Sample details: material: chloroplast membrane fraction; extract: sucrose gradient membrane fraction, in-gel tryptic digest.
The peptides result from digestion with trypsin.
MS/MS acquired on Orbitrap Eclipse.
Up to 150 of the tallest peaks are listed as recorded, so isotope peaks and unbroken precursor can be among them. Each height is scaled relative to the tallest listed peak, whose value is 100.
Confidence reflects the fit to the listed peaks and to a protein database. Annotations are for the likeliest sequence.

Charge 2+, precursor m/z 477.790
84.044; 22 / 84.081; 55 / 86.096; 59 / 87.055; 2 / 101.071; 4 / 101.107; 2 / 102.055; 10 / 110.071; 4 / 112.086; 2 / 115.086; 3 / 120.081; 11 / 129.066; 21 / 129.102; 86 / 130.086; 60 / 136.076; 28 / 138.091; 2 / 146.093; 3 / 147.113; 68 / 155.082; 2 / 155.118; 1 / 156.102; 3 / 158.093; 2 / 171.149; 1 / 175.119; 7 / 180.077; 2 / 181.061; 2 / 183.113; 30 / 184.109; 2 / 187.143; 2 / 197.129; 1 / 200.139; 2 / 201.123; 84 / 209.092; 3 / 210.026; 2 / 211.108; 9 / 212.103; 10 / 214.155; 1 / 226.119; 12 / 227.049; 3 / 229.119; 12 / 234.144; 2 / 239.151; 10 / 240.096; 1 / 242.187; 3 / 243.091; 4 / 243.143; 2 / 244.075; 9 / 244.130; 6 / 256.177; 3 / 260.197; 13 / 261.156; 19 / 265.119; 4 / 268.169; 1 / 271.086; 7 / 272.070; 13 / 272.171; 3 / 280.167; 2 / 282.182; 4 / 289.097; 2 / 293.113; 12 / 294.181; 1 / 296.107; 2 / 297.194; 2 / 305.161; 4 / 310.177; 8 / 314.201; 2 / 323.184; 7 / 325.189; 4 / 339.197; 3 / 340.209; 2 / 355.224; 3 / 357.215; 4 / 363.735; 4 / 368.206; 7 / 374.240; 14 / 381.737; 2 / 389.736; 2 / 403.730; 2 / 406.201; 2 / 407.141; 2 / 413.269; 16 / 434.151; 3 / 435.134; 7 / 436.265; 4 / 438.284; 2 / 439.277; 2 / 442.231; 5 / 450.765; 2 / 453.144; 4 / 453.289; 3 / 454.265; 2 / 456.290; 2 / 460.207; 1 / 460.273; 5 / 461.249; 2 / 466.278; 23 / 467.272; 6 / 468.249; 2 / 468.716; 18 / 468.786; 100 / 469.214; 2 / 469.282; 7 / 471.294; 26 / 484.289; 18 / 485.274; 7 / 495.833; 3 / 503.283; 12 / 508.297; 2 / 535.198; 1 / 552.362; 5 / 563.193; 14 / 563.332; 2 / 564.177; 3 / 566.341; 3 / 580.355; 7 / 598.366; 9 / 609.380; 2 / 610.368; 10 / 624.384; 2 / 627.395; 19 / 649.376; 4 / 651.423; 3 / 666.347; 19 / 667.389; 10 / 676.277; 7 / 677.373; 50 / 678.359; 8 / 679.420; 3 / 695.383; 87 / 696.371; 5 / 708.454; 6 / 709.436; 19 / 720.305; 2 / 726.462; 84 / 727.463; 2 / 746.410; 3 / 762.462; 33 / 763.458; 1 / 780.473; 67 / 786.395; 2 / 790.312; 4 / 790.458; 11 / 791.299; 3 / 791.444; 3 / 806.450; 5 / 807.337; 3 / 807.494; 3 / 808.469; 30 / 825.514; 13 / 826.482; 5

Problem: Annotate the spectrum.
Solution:
| m/z | ion |
|---|---|
| 468.79 | p-H2O++ |
| 695.38 | b(6) |
| 129.10 | y(1)-H2O |
| 726.46 | y(6) |
| 201.12 | a(2) |
| 147.11 | y(1) |
| 780.47 | a(7) |
| 130.09 | y(1)-NH3 |
| 86.10 | immonium L/I |
| 84.08 | immonium K-NH3 |
| 677.37 | b(6)-H2O |
| 808.47 | b(7) |
| 471.29 | y(4) |
| 466.28 | b(4)-H2O |
| 84.04 | immonium E-H2O |
| 627.40 | y(5) |
| 709.44 | y(6)-NH3 |
| 484.29 | b(4) |
| 413.27 | y(7)++ |
| 374.24 | y(3) |
| 260.20 | y(2) |
| 229.12 | b(2) |
| 790.46 | b(7)-H2O |
| 610.37 | y(5)-NH3 |
| 667.39 | a(6) |
| 212.10 | int(PN) |
| 102.06 | a(1) |
| 211.11 | b(2)-H2O |
| 310.18 | b(3)-H2O |
| 678.36 | b(6)-NH3 |
| 368.21 | int(RPN) |
| 467.27 | int(VRPN) |
| 325.19 | int(PNI) |
| 363.74 | y(6)++ |
| 357.22 | y(3)-NH3 |
| 242.19 | y(2)-H2O |
| 355.22 | y(6)-NH3++ |
| 256.18 | int(VR) |
| 791.44 | b(7)-NH3 |
| 112.09 | immonium R-NH3 |
| 314.20 | y(5)++ |
| 184.11 | int(PN-CO) |
| 456.29 | a(4) |
| 454.27 | y(4)-NH3 |
| 727.46 | y(6) isotope |
| 563.33 | b(5)-H2O |
| 101.11 | immonium K |
| 87.06 | immonium N |

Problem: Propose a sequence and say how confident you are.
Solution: EVVRPNIK
Reliability: 99%

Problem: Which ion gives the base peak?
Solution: m/z 468.786 represents p-H2O++, namely the whole peptide after loss of water.